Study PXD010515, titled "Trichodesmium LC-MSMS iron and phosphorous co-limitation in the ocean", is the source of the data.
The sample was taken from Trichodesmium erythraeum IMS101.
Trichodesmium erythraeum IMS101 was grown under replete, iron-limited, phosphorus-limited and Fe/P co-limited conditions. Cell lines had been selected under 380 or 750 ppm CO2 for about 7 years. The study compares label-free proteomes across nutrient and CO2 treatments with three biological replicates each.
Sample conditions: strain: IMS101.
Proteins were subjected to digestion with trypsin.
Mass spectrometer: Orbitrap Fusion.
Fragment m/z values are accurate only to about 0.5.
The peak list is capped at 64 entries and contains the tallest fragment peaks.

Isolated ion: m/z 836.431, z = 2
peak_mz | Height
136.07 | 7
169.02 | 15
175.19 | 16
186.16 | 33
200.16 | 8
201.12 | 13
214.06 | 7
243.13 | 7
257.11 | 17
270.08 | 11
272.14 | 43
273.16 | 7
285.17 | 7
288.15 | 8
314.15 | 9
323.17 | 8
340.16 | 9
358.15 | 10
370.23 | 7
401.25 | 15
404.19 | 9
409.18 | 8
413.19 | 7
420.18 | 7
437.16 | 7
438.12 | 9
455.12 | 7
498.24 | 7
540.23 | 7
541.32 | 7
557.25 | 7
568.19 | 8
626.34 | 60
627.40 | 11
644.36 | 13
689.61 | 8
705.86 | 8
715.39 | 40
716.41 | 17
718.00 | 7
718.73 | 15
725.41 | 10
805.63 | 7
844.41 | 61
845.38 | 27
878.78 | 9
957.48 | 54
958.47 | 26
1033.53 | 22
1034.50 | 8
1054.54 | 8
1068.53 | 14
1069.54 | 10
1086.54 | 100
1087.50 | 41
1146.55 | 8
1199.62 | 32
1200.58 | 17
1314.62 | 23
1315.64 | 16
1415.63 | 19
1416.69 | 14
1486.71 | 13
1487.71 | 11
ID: GQATDIEIEANEILR
Match confidence: high, 99%
Other possibilities: nothing close
Mods: none
Elemental formula: C70H118N20O27
Explained intensity: 70%
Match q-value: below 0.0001
Source protein: ATP-dependent Clp protease proteolytic subunit (clpP, Q116I0)
Protein positions: 134-148
Residues whose order the peaks leave open: G1-Q2, N11-E12
Fragment annotation: 1086.54 -> y9 | 844.41 -> y7 | 626.34 -> y5-H2O | 957.48 -> y8 | 1087.50 -> y9 isotope | 715.39 -> y6 | 186.16 -> b2 | 1199.62 -> y10 | 845.38 -> y7 isotope | 958.47 -> y8 isotope | 1314.62 -> y11 | 1415.63 -> y12 | 1200.58 -> y10 isotope | 257.11 -> b3 | 716.41 -> y6 isotope | 1315.64 -> y11 isotope | 175.19 -> y1 | 401.25 -> y3 | 169.02 -> b2-NH3 | 1068.53 -> y9-H2O | 1416.69 -> y12 isotope | 1486.71 -> y13 | 644.36 -> y5 | 270.08 -> y2-H2O | 1487.71 -> y13 isotope | 627.40 -> y5-H2O isotope | 358.15 -> b4 | 340.16 -> b4-H2O | 568.19 -> b6-H2O | 288.15 -> y2 | 455.12 -> b5-H2O